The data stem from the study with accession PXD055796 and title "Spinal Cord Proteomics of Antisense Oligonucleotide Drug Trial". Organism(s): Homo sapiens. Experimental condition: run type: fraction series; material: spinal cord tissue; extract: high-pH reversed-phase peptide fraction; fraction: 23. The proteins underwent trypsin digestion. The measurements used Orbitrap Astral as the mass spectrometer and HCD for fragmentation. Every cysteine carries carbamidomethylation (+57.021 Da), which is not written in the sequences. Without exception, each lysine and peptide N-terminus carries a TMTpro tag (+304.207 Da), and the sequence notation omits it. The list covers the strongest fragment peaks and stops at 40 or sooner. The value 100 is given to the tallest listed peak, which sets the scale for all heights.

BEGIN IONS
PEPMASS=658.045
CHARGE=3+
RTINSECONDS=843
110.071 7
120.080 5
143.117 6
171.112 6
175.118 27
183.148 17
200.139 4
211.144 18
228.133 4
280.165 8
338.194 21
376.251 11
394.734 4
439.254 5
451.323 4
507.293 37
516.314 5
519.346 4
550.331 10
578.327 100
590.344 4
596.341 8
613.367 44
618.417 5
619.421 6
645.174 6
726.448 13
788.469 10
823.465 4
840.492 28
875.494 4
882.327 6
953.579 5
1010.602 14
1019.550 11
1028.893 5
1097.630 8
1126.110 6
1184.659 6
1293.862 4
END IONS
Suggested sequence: AMAPLSSGINLPLLDR, probability 99%
Calculated monoisotopic mass: 1971.1148 Da; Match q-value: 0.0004; Protein's organism: Homo sapiens; Measured neutral mass: 1971.113 Da
Peak labels:
| m/z | ion |
|---|---|
| 175.118 | y1 |
| 516.314 | y4 |
| 613.367 | y5 |
| 726.448 | y6 |
| 840.492 | y7 |
| 953.579 | y8 |
| 1010.602 | y9 |
| 1097.630 | y10 |
| 1184.659 | y11 |
| 376.251 | b1 |
| 507.293 | b2 |
| 578.327 | b3 |
| 788.469 | b5 |
| 875.494 | b6 |
| 1019.550 | b8 |
| 596.341 | y5-NH3 |
| 823.465 | y7-NH3 |
| 550.331 | a3 |
| 143.117 | int(GI-CO) |
| 171.112 | int(GI) |
| 183.148 | int(PL-CO) |
| 200.139 | int(IN-CO) |
| 211.144 | int(PL) |
| 228.133 | int(IN) |
| 439.254 | int(PLLD) |